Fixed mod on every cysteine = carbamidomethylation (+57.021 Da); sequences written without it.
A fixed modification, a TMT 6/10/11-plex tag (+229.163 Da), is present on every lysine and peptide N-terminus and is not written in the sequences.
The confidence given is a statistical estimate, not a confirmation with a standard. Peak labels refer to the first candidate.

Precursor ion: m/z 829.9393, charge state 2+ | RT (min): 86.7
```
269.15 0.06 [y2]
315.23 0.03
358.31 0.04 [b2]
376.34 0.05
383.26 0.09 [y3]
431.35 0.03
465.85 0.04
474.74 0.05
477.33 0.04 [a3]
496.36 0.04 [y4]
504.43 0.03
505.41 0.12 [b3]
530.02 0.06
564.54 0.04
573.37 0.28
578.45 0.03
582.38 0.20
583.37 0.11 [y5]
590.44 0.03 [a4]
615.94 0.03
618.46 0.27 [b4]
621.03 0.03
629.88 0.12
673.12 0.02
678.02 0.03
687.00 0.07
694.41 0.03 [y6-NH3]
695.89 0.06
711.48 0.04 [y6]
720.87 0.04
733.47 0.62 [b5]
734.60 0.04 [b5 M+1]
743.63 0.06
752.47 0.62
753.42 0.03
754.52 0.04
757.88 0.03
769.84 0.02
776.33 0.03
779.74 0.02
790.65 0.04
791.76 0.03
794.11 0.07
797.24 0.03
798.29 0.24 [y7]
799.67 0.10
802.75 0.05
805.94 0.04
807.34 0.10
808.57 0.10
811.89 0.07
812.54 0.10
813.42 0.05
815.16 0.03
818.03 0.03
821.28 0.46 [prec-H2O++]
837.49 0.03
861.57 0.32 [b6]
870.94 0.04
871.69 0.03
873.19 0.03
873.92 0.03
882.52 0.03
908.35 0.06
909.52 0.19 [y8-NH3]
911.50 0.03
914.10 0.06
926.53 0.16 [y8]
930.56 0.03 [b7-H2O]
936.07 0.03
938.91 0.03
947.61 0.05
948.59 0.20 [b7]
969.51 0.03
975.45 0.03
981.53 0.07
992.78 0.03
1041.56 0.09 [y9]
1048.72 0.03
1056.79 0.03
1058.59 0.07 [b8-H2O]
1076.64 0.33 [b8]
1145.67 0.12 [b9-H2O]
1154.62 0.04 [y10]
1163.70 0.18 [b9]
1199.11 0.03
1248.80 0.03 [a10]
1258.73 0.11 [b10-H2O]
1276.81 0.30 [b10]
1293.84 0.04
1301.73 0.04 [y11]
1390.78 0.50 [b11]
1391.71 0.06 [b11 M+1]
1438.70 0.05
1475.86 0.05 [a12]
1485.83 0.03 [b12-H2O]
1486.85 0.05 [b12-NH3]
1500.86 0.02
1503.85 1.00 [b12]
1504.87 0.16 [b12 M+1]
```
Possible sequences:
* GAFIDQSQSLNIH, probability 99%
Modified residues: only the fixed ones
Monoisotopic mass: 1657.8627 Da
Cleavages seen: 11 of 12
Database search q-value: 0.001
From protein: Ribonucleoside-diphosphate reductase large subunit (RRM1, P23921)
Location: 699-711
Organism: Homo sapiens
Specificity: one end was not made by the enzyme

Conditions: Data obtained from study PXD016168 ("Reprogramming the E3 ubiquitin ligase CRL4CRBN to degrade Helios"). Species: Homo sapiens. Experimental condition: run type: fraction series; strain: Jurkat; material: cells; health: T-cell acute lymphoblastic leukemia cell line; time: 4 hours; tmt channels: vehicle (DMSO) x3, ALV1 1 µM, ALV2 1 µM; fraction: 10. Digestion of the proteins employed trypsin. Fragmentation by CID; spectra measured on Orbitrap Fusion Lumos. Fragment m/z values are accurate only to about 0.5.